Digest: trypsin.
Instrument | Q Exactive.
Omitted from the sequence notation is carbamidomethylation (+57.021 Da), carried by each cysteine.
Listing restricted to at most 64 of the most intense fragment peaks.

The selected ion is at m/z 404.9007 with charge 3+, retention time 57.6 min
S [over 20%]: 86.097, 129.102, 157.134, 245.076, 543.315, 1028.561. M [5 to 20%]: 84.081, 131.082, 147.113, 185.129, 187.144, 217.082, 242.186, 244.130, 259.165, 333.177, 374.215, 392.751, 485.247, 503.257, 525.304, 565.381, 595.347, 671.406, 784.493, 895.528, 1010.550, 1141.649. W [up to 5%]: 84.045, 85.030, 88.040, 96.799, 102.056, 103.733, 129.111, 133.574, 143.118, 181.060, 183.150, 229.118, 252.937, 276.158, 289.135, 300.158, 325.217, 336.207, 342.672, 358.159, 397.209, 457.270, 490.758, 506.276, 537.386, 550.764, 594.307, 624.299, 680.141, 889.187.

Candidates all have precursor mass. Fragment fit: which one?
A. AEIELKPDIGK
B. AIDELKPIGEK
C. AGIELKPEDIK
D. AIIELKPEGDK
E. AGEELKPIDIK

Option B. Series b and y, matched ions: 2 for A, 13 for B, 2 for C, 4 for D and 2 for E.

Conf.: 99%
Marked peaks:
| m/z | ion |
|---|---|
| 147.113 | y1 |
| 276.158 | y2 |
| 333.177 | y3 |
| 543.315 | y5 |
| 671.406 | y6 |
| 336.207 | y6²⁺ |
| 784.493 | y7 |
| 392.751 | y7²⁺ |
| 457.270 | y8²⁺ |
| 1028.561 | y9 |
| 1141.649 | y10 |
| 185.129 | b2 |
| 300.158 | b3 |
| 129.102 | y1-H2O |
| 525.304 | y5-H2O |
| 895.528 | y8-H2O |
| 1010.550 | y9-H2O |
| 506.276 | y9-NH3²⁺ |
| 157.134 | a2 |
| 217.082 | int. DE-CO |
| 229.118 | int. ID |
| 242.186 | int. LK |
| 245.076 | int. DE |
| 358.159 | int. IDE |
| 397.209 | int. PIGE |
| 84.045 | E-H2O immonium |
| 84.081 | K-NH3 immonium |
| 86.097 | L/I immonium |
| 88.040 | D immonium |
| 102.056 | E immonium |